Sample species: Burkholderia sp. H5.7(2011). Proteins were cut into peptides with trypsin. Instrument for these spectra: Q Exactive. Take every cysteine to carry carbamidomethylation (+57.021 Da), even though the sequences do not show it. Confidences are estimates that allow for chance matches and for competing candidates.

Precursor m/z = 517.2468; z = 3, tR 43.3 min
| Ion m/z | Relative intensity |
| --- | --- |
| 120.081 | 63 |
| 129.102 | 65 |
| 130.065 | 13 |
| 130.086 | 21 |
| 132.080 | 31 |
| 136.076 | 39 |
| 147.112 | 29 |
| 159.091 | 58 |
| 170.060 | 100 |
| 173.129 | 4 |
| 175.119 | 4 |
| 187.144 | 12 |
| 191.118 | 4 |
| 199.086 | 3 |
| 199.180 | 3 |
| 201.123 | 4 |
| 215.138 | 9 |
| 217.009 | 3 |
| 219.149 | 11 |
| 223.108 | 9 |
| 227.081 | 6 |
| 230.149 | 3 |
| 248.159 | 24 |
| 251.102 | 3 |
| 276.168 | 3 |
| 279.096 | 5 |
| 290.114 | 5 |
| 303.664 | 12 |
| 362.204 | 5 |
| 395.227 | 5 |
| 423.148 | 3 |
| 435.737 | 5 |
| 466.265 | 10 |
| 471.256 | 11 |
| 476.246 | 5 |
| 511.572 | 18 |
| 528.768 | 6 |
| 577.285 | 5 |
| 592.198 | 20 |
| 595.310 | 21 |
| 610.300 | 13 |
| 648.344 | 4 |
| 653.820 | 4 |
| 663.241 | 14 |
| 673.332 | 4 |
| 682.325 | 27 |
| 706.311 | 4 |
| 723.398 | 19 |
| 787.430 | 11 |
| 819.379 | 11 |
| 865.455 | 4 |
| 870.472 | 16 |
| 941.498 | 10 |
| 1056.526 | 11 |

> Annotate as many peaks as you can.
y1-H2O (129.102), Imm-F (120.081), Imm-W (159.091), Imm-Y (136.076), y1 (147.112), y12 2+ (682.325), y2 (248.159), y1-NH3 (130.086), y5 (595.310), y6 (723.398), precursor-NH3 3+ (511.572), y7 (870.472), y10 2+ (610.300), y8 2+ (471.256), y9 (1056.526), y4 (466.265), y8 (941.498), internal SY-CO (223.108), y9 2+ (528.768), y3 (395.227), y7 2+ (435.737), internal AFKE (476.246), y6 2+ (362.204), internal YD (279.096), y11 2+ (653.820), y2-H2O (230.149), internal GSYD (423.148), internal FK (276.168), internal SY (251.102)

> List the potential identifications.
WGSYDAFKEAFTK, 0.99

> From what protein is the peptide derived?
Superoxide dismutase (sodB, A0AAE8NCK1, Burkholderia cepacia), residues 134 to 146 (other genes whose proteins hold it: 3).